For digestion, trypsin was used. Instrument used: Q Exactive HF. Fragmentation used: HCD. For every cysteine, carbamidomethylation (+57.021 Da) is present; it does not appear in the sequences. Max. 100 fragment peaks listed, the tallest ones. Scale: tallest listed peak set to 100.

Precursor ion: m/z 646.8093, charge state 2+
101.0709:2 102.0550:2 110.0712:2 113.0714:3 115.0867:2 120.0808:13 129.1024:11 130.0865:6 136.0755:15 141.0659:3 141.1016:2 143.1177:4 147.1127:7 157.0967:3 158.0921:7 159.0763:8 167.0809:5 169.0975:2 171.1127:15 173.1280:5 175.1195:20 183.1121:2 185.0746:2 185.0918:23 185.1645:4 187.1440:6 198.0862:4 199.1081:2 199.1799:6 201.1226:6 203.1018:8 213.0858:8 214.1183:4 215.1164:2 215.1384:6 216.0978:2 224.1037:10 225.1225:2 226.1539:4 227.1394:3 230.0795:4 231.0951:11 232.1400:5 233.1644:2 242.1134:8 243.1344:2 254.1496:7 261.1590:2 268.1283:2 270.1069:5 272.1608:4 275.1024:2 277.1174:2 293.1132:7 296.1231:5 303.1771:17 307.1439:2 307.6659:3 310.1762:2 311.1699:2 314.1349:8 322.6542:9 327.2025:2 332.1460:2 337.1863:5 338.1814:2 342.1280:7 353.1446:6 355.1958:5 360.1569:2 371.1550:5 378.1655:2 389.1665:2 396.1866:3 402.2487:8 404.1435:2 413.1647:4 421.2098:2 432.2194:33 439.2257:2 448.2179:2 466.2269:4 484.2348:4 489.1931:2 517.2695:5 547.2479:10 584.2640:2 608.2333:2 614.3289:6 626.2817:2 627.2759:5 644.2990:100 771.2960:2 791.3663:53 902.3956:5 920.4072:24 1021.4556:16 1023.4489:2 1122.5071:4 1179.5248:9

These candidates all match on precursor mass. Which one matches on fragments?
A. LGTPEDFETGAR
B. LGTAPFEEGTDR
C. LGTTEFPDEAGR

C, namely LGTTEFPDEAGR. Match counts for b and y ions: 7 for A, 7 for B and 15 for C.

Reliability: 0.99
Peaks accounted for: 175.1195: y1, 232.1400: y2, 303.1771: y3, 432.2194: y4, 547.2479: y5, 644.2990: y6, 322.6542: y6++, 791.3663: y7, 396.1866: y7++, 920.4072: y8, 1021.4556: y9, 1122.5071: y10, 1179.5248: y11, 171.1127: b2, 272.1608: b3, 158.0921: y1-NH3, 215.1164: y2-NH3, 626.2817: y6-H2O, 627.2759: y6-NH3, 902.3956: y8-H2O, 254.1496: b3-H2O, 355.1958: b4-H2O, 484.2348: b5-H2O, 143.1177: a2, 141.0659: GT-H2O internal, 159.0763: GT internal, 185.0918: PD-CO internal, 203.1018: TT internal, 213.0858: PD internal, 231.0951: TE internal, 277.1174: EF internal, 314.1349: TTE-H2O internal, 332.1460: TTE internal, 342.1280: PDE internal, 360.1569: FPD internal, 378.1655: TEF internal, 389.1665: GTTE internal, 413.1647: PDEA internal, 102.0550: Imm-E, 120.0808: Imm-F